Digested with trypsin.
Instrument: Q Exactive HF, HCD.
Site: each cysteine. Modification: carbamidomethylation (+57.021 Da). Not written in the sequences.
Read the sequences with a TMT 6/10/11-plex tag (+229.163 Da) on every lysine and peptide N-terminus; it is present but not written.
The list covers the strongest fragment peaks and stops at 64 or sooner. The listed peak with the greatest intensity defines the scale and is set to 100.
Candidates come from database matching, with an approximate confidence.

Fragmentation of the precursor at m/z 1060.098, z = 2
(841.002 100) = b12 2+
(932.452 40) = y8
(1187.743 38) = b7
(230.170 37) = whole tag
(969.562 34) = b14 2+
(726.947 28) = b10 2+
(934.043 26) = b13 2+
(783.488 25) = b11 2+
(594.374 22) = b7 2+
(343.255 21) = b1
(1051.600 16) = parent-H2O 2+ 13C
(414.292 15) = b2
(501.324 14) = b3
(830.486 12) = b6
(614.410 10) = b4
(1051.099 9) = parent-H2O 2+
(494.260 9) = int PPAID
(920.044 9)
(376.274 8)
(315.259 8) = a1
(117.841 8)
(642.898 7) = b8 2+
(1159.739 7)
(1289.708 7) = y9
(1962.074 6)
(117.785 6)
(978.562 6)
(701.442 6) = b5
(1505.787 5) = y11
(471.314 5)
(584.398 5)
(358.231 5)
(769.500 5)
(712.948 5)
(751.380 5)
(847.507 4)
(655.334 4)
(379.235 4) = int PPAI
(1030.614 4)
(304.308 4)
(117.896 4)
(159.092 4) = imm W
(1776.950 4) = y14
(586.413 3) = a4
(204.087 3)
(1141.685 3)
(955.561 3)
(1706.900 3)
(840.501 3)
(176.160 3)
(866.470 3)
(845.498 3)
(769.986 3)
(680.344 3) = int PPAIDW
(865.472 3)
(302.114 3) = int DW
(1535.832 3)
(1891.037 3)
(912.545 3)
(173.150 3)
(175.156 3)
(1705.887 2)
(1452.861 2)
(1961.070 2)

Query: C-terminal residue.
Tyrosine, written Y.

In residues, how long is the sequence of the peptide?
The peptide has 15 residues.

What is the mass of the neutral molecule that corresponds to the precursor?
That works out to 2118.181 Da: (m/z − 1.00728) × 2.

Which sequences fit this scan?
{"LASLSEKPPAIDWAY": "99%"}

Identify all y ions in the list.
y8, y9, y11 and y14.

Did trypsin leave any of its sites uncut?
Missed sites: 0.

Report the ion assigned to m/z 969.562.
You are looking at b14 2+ at m/z 969.562, which corresponds to the first 14 residues (LASLSEKPPAIDWA), charge 2+.